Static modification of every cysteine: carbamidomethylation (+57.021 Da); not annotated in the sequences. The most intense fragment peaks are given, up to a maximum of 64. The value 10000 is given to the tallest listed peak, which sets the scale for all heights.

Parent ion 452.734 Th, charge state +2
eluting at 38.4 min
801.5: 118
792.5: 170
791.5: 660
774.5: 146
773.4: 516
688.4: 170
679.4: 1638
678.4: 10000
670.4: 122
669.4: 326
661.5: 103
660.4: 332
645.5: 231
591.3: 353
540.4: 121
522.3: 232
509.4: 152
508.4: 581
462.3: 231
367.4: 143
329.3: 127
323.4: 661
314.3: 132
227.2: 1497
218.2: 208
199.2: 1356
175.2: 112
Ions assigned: 218.2 is y2 +AK | 462.3 is y4 +DE | 591.3 is y5 +E | 678.4 is y6 +S | 791.5 is y7 +L | 227.2 is b2 +IL | 314.3 is b3 +S | 660.4 is y6-H2O | 773.4 is y7-H2O | 669.4 is b6-H2O | 199.2 is a2 | 661.5 is y6-H2O 13C | 670.4 is b6-H2O 13C | 679.4 is y6 13C | 792.5 is y7 13C
Suggested sequence: ILSEDEAK, 99%
Modified residues: none; Elemental formula: C38H65N9O16; Calculated monoisotopic mass: 903.4549 Da; Explained intensity: 86%; Cleavages seen: 5 of 7; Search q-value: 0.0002; From protein: Methyl-accepting chemotaxis protein (Bd3092, Q6MIQ9); Position in protein: 72-79; Residues the ladder does not order: D5-E6, A7-K8

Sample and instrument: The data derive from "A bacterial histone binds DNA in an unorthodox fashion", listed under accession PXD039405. Recorded for this sample: organism: Bdellovibrio bacteriovorus; material: cells; extract: sucrose gradient top fraction (soluble cytosolic proteins); method: LTQ Orbitrap Velos, CID, 120 min stepped gradient. Digestion of the proteins employed trypsin. Fragmentation method: CID. Expect fragment mass errors of up to 0.5 m/z.